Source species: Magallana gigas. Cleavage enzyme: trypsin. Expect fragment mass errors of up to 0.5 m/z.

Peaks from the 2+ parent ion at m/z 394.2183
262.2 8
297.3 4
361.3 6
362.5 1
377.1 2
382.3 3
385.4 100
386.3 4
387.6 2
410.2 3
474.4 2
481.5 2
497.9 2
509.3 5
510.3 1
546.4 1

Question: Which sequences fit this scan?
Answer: {"QGQLVDK": 0.95}

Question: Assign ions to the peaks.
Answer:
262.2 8 y_2
297.3 4 b_3-NH3
361.3 6 y_3
362.5 1 y_3 iso1
377.1 2 unknown
382.3 3 unknown
385.4 100 precursor-H2O++
386.3 4 unknown
387.6 2 unknown
410.2 3 b_4-NH3
474.4 2 unknown
481.5 2 unknown
497.9 2 unknown
509.3 5 b_5-NH3
510.3 1 b_5-NH3 iso1
546.4 1 unknown